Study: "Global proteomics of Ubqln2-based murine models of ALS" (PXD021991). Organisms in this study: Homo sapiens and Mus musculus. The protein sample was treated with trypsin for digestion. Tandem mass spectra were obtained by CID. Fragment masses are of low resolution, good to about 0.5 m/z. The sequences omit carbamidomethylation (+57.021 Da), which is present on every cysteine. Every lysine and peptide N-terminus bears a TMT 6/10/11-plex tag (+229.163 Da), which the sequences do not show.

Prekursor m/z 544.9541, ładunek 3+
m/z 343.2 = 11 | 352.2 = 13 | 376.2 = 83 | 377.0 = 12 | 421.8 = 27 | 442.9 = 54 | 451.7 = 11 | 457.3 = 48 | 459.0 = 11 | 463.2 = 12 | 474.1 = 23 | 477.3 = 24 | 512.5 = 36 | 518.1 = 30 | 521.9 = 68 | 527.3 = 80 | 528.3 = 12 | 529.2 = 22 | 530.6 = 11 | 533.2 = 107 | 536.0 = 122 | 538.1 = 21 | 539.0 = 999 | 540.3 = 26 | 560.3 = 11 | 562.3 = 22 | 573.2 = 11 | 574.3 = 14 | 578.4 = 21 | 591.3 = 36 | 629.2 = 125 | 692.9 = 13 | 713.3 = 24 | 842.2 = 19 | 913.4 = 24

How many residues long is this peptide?
10 residues long.

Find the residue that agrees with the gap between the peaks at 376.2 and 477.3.
The observed gap, 101.1, agrees with the residue mass of threonine (T), 101.0.

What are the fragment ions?
y1: 376.2
y1 isotope: 377.0
b5^2: 421.8
b6^2: 457.3
y2: 477.3
b7^2: 521.9
parent-H2O^3: 539.0
y3: 591.3
b9^2 or y9-H2O^2: 629.2
b4: 713.3
b6: 913.4

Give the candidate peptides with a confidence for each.
QPEEEAENTK - 99%

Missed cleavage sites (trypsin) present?
Zero.

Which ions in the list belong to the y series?
y1, y2 and y3.

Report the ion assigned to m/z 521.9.
m/z 521.9: b7^2, the first 7 residues (QPEEEAE), charge 2+.